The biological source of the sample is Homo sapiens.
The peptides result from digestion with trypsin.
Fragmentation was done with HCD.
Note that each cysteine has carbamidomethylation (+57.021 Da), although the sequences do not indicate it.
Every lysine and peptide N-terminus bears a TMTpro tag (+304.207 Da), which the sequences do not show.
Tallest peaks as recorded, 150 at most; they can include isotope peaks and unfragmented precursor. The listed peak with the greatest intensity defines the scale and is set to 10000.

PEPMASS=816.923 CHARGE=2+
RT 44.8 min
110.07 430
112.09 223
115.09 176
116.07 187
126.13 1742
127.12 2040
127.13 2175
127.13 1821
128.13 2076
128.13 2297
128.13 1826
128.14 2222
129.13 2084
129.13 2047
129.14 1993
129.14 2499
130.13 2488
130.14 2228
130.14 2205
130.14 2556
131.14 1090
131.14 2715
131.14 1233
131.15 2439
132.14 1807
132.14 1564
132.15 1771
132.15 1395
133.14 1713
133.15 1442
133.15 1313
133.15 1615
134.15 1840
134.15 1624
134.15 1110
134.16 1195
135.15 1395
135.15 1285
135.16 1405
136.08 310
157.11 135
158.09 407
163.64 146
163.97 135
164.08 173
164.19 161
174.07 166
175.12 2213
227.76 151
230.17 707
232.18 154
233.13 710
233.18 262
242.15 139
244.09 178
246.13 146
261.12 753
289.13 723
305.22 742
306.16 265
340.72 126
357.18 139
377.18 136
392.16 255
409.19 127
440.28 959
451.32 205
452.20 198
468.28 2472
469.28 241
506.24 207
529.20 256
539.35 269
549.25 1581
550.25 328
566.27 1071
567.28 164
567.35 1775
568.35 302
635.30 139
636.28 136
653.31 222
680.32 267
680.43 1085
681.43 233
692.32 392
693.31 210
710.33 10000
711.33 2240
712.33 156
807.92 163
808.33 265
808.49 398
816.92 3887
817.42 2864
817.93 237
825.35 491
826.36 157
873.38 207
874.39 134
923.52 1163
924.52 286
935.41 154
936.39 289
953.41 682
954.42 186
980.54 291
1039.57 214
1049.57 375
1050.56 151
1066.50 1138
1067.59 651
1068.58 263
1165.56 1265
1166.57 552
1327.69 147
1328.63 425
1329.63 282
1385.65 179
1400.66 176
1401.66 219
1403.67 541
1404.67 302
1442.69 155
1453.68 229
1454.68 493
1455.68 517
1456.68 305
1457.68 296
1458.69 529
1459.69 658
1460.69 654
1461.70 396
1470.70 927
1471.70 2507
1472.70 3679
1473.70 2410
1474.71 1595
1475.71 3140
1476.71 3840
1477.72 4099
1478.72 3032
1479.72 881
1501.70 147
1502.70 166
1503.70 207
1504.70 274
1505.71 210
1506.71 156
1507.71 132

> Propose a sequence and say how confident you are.
YVLQDGSPYMR
Posterior probability: 0.99

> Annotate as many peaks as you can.
112.09 = imm(R-NH3), 126.13 = reporter ion, 127.12 = reporter ion, 127.13 = reporter ion, 127.13 = reporter ion, 128.13 = reporter ion, 128.13 = reporter ion, 128.13 = reporter ion, 128.14 = reporter ion, 129.13 = reporter ion, 129.13 = reporter ion, 129.14 = reporter ion, 129.14 = reporter ion, 130.13 = reporter ion, 130.14 = reporter ion, 130.14 = reporter ion, 130.14 = reporter ion, 131.14 = reporter ion, 131.14 = reporter ion, 131.14 = reporter ion, 131.15 = reporter ion, 132.14 = reporter ion, 132.14 = reporter ion, 132.15 = reporter ion, 132.15 = reporter ion, 133.14 = reporter ion, 133.15 = reporter ion, 133.15 = reporter ion, 133.15 = reporter ion, 134.15 = reporter ion, 134.15 = reporter ion, 134.15 = reporter ion, 134.16 = reporter ion, 135.15 = reporter ion, 135.15 = reporter ion, 135.16 = reporter ion, 136.08 = imm(Y), 157.11 = y1-H2O+, 158.09 = y1-NH3+, 175.12 = y1+, 233.13 = int. PY-CO, 242.15 = int. LQ, 244.09 = int. QD, 261.12 = int. PY, 289.13 = y2-NH3+, 305.22 = cleaved tag, 306.16 = y2+, 357.18 = int. LQD, 392.16 = int. PYM, 440.28 = a1+, 452.20 = y3-NH3+, 468.28 = b1+, 469.28 = b1+ iso1, 539.35 = a2+, 549.25 = y4-NH3+, 550.25 = y4-NH3+ iso1, 566.27 = y4+, 567.28 = y4+ iso1, 567.35 = b2+, 568.35 = b2+ iso1, 635.30 = y5-H2O+, 636.28 = y5-NH3+, 653.31 = y5+, 680.43 = b3+, 681.43 = b3+ iso1, 692.32 = y6-H2O+, 693.31 = y6-NH3+, 710.33 = y6+, 711.33 = y6+ iso1, 712.33 = y6+ iso2, 807.92 = p-H2O++, 808.33 = y7-NH3+, 808.49 = b4+, 816.92 = p++, 817.42 = p++ iso1, 817.93 = p++ iso2, 825.35 = y7+, 923.52 = b5+, 924.52 = b5+ iso1, 935.41 = y8-H2O+, 936.39 = y8-NH3+, 953.41 = y8+, 954.42 = y8+ iso1, 980.54 = b6+, 1049.57 = b7-H2O+, 1050.56 = b7-H2O+ iso1, 1066.50 = y9+, 1165.56 = y10+, 1166.57 = y10+ iso1, 1327.69 = b9+

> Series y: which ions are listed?
y1, y2, y4, y5, y6, y7, y8, y9 and y10.

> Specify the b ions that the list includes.
b1, b2, b3, b4, b5, b6 and b9.